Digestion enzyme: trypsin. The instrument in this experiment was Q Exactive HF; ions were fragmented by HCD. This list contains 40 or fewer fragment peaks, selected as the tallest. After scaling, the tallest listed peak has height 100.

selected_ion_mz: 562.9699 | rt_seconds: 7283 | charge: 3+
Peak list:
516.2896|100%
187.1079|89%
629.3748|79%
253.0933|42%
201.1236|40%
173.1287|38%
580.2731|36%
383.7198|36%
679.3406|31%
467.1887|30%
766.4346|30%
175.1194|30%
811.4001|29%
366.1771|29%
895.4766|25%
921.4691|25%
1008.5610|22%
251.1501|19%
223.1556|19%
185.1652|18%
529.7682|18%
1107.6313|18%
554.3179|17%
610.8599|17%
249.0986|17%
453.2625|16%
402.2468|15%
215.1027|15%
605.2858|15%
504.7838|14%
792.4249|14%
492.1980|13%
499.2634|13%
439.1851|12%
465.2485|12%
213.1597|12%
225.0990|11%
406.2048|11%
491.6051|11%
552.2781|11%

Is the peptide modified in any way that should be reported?
None.

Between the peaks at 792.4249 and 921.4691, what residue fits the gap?
A gap of 129.0442 fits glutamate (E), residue mass 129.0426.

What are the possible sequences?
DVDHLVIEHINVQR
Conf.: 99%

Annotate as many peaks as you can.
ion	m/z
y1	175.1194
internal LV-28	185.1652
a2	187.1079
internal LV	213.1597
b2	215.1027
internal HL-28	223.1556
internal DH-28	225.0990
internal HL	251.1501
internal DH	253.0933
internal DHL	366.1771
y6^2	383.7198
y3	402.2468
y11^3	453.2625
internal VDHL	465.2485
b4	467.1887
y12^3	491.6051
y4-17	499.2634
y8^2	504.7838
y4	516.2896
b9^2	529.7682
a5	552.2781
y9^2	554.3179
b5	580.2731
y10^2	610.8599
y5	629.3748
b6	679.3406
y6	766.4346
b7	792.4249
y7	895.4766
b8	921.4691
y8	1008.5610
y9	1107.6313